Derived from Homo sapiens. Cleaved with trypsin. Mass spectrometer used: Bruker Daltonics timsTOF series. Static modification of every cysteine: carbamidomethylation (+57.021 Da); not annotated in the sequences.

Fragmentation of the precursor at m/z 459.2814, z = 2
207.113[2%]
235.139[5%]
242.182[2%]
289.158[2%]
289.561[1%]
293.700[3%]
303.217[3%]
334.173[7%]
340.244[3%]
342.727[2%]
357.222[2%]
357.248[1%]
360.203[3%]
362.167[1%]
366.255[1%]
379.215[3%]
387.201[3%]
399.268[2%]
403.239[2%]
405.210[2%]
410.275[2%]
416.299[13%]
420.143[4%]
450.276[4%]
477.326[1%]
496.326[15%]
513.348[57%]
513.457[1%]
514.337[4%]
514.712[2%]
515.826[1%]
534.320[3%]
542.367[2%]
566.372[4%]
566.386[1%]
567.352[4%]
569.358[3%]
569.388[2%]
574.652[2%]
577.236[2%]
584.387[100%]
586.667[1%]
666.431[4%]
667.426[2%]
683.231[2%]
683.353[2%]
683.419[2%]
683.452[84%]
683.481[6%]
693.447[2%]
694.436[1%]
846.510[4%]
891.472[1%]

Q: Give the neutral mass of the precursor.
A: 916.548 Da; that is (m/z − 1.00728) times 2.

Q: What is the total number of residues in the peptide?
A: 8 residues.

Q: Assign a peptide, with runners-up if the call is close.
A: AYVAPLKR (very strong)

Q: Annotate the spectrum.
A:
| m/z | ion |
|---|---|
| 207.113 | a2 |
| 303.217 | y2 |
| 334.173 | b3 |
| 387.201 | b4-18 |
| 399.268 | y3-17 |
| 405.210 | b4 |
| 410.275 | internal-APLK |
| 416.299 | y3 |
| 450.276 | p-18(2+) |
| 496.326 | y4-17 |
| 513.348 | y4 |
| 567.352 | y5-17 |
| 584.387 | y5 |
| 666.431 | y6-17 |
| 683.452 | y6 |
| 846.510 | y7 |

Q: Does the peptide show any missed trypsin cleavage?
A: Missed cleavage count: 1; located after K7.

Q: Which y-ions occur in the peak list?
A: y2, y3, y4, y5, y6 and y7.

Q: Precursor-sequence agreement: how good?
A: m/z (calc) = 459.2820; error = -1.3 ppm.